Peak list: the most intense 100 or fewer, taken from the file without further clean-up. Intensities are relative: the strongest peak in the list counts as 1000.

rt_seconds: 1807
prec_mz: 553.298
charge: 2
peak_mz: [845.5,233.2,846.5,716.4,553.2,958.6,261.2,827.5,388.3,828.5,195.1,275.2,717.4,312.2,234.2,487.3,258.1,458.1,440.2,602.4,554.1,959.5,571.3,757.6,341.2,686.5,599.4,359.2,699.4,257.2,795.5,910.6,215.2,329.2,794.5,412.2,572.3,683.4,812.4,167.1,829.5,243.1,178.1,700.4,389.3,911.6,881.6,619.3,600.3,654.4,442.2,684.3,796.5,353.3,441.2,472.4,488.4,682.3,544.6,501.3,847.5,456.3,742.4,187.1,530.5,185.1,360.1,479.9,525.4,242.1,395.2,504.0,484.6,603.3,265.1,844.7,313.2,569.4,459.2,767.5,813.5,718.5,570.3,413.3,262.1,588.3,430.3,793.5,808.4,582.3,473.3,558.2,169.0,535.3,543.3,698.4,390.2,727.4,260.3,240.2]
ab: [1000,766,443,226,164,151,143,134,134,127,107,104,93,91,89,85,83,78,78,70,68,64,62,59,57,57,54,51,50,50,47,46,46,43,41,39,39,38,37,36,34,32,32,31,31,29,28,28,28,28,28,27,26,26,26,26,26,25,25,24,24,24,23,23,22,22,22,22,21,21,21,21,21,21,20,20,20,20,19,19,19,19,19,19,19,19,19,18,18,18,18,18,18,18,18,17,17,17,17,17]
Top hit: FIENDVLQK
Posterior probability: 99%
Elemental formula: C50H80N12O16 | Bond coverage: 7 of 8 | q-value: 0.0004 | Observed mass: 1104.581 Da | Residues whose order the peaks leave open: Q8-K9
Fragment annotation: 275.2 -> y2; 388.3 -> y3; 487.3 -> y4; 602.4 -> y5; 716.4 -> y6; 845.5 -> y7; 958.6 -> y8; 261.2 -> b2; 619.3 -> b5; 257.2 -> y2-18; 258.1 -> y2-17; 699.4 -> y6-17; 827.5 -> y7-18; 243.1 -> b2-18; 233.2 -> a2; 389.3 -> y3 isotope; 488.4 -> y4 isotope; 603.3 -> y5 isotope; 717.4 -> y6 isotope; 846.5 -> y7 isotope

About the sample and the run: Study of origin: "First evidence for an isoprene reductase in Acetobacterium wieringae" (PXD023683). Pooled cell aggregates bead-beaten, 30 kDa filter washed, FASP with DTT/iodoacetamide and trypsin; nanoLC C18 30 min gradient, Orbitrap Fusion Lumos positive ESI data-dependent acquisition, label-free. The protease used was trypsin. Precursors were fragmented using HCD; instrument: Orbitrap Fusion Lumos. Low-resolution MS/MS; allow 0.5 m/z on fragment masses.